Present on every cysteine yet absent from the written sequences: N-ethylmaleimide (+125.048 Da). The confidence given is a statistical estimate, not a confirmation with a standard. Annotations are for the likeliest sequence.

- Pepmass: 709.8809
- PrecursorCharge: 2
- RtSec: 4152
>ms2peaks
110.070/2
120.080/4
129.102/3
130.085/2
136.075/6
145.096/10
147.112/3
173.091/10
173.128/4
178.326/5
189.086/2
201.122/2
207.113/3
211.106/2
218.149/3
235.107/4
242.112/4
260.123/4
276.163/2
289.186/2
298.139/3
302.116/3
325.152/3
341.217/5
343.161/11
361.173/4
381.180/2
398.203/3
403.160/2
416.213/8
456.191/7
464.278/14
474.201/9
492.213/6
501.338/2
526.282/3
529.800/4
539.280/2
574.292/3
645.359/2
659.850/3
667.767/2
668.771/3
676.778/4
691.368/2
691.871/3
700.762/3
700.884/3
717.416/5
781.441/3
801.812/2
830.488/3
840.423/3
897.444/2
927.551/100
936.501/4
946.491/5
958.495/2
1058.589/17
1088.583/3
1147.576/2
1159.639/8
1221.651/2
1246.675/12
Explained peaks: y1 (147.112), y2 (218.149), y3 (289.186), y5 (501.338), y7 (717.416), y8 (830.488), y9 (927.551), y9 2+ (464.278), y10 (1058.589), y10 2+ (529.800), y11 (1159.639), y12 (1246.675), b2 (173.091), b3 (260.123), b4 (361.173), b5 (492.213), y1-H2O (129.102), y1-NH3 (130.085), y2-NH3 (201.122), b3-H2O (242.112), b4-H2O (343.161), b5-H2O (474.201), a2 (145.096), precursor-H2O 2+ (700.884), internal ST (189.086), internal PLSEV (526.282)
Leading candidate: TASTMPLSEVLAAK (firm)
PTMs: none
Molecular formula: C61H107N15O21S
Cleavages seen: 10 of 13
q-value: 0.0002
Observed mass: 1417.747 Da

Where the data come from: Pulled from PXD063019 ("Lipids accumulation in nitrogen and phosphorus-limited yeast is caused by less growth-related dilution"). The study's record names Yarrowia lipolytica and Rhodotorula toruloides. Sample details: strain: IFO0880; material: cells; method: label-free data-dependent acquisition, Orbitrap Fusion Lumos. Digest: trypsin. The spectra were recorded with HCD fragmentation.